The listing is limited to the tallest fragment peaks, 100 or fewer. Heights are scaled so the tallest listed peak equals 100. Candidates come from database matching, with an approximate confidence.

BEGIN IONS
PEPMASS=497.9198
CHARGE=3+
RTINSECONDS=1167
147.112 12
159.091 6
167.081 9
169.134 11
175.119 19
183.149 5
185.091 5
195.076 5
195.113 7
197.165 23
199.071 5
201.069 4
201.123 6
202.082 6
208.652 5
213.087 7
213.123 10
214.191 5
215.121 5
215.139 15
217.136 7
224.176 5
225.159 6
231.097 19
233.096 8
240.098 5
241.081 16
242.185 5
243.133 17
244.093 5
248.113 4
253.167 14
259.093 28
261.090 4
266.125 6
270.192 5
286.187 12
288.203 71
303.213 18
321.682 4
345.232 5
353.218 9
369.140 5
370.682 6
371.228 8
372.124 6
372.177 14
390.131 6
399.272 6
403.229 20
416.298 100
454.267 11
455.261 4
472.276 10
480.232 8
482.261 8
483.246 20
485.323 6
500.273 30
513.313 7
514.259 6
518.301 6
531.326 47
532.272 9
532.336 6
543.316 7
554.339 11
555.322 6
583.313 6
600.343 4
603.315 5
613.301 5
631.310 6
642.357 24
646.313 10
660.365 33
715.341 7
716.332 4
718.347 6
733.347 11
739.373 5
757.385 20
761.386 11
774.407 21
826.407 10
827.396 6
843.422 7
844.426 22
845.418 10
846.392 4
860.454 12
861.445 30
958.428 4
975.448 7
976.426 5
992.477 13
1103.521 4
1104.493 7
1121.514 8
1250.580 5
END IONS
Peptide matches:
- KIEEMSNEDIRK (very strong, 99%)
Modifications: none | Chemical formula: C61H106N18O23S | Error: -1.6 ppm | Matched intensity: 61% | Backbone bonds with an ion: 10 of 11 | Source protein: Alanine--tRNA ligase (ALA1, A0A175W3M3) | Protein positions: 738-749 | Precursor neutral mass: 1490.738 Da
Identified fragments:
mz,ion
147.112,y1
303.213,y2
416.298,y3
208.652,y3 2+
531.326,y4
660.365,y5
774.407,y6
861.445,y7
992.477,y8
1121.514,y9
1250.580,y10
242.185,b2
371.228,b3
500.273,b4
631.310,b5
718.347,b6
286.187,y2-NH3
399.272,y3-NH3
513.313,y4-H2O
642.357,y5-H2O
321.682,y5-H2O 2+
757.385,y6-NH3
843.422,y7-H2O
844.426,y7-NH3
975.448,y8-NH3
1103.521,y9-H2O
1104.493,y9-NH3
224.176,b2-H2O
225.159,b2-NH3
353.218,b3-H2O
482.261,b4-H2O
483.246,b4-NH3
613.301,b5-H2O
214.191,a2
472.276,a4
603.315,a5
202.082,internal SN
215.139,internal IE-CO
231.097,internal EE-CO
233.096,internal EM-CO
241.081,internal EE-H2O
243.133,internal IE
244.093,internal NE
259.093,internal EE
261.090,internal EM
270.192,internal IR
372.124,internal EEM-H2O
372.177,internal IEE
390.131,internal EEM
514.259,internal EDIR

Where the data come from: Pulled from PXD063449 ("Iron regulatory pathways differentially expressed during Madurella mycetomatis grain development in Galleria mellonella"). organism=Madurella mycetomatis. The sample: strain: MM55; material: mycelia; treatment: iron limitation; time: 7 days; medium: iron-deplete yeast nitrogen base with glucose and glutamine, pH 6.5; extract: SDS lysate, FASP tryptic digest. Enzyme used for proteolysis: trypsin. The fragmentation method was HCD, and the measurements were made on Q Exactive.